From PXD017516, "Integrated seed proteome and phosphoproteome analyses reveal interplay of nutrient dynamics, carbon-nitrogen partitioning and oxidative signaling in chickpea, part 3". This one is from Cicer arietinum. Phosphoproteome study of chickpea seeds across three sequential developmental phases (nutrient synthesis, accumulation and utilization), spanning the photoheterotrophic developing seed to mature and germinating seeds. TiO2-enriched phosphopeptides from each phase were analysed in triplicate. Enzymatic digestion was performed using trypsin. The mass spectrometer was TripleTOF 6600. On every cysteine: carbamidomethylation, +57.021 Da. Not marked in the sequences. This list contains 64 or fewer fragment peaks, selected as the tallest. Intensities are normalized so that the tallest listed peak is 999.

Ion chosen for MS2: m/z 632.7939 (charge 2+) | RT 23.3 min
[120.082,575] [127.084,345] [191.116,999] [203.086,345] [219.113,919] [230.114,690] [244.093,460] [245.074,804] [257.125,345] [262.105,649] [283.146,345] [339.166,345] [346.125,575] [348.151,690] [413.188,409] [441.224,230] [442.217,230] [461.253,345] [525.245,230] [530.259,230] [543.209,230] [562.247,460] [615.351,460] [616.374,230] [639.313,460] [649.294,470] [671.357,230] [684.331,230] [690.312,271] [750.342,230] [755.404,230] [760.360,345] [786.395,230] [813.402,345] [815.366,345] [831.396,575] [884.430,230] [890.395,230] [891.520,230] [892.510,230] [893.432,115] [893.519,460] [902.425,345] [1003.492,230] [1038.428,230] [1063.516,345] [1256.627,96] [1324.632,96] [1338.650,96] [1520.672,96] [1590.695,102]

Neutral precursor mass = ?
1263.573 Da, from (m/z − 1.00728) × 2.

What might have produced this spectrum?
FAELNQGAATQD (prob. 0.99)

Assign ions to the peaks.
262.105 is y2 | 562.247 is y6 | 690.312 is y7 | 219.113 is b2 | 348.151 is b3 | 760.360 is b7 | 831.396 is b8 | 902.425 is b9 | 1003.492 is b10 | 244.093 is y2-H2O | 245.074 is y2-NH3 | 346.125 is y3-NH3 | 813.402 is b8-H2O | 884.430 is b9-H2O | 191.116 is a2 | 230.114 is TQ internal | 257.125 is QGA internal | 120.082 is immonium F

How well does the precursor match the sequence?
Computed m/z 632.7938, giving +0.1 ppm error.

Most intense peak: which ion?
The peak at m/z 191.116 is assigned to a2, which represents the first 2 residues (FA), charge 1+, minus CO.

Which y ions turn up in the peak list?
y2, y6 and y7.

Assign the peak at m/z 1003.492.
The ion b10 accounts for m/z 1003.492: the first 10 residues (FAELNQGAAT), charge 1+.